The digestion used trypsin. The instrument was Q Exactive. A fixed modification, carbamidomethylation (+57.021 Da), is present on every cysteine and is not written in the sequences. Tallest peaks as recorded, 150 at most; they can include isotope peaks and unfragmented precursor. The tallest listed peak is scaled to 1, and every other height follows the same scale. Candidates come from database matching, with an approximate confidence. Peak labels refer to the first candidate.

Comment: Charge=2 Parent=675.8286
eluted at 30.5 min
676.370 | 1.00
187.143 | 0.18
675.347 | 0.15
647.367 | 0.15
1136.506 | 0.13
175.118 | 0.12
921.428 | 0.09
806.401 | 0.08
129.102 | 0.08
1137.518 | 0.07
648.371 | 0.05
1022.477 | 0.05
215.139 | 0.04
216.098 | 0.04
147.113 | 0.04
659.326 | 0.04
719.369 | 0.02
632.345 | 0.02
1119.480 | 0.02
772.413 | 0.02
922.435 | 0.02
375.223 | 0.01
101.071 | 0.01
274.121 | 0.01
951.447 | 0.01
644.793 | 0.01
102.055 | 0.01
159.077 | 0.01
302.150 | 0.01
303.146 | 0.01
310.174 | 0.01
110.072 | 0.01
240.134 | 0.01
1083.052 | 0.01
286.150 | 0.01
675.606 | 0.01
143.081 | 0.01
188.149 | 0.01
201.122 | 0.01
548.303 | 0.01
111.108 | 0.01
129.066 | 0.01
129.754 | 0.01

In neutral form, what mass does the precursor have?
1349.643 Da, from (m/z − 1.00728) × 2.

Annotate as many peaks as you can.
175.118,y1+ +R
719.369,y6+
806.401,y7+ +S
921.428,y8+ +D
1022.477,y9+ +T
215.139,b2+ +TI
286.150,y2-NH3+
187.143,a2+
216.098,internal NT
101.071,Q immonium
102.055,E immonium
188.149,a2+ 13C
922.435,y8+ 13C

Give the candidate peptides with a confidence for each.
TINTDSSTEVQR
Est. probability: 0.99
Runners-up: none

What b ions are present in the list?
b2.

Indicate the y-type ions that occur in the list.
y1, y6, y7, y8 and y9.

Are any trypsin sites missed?
No missed sites.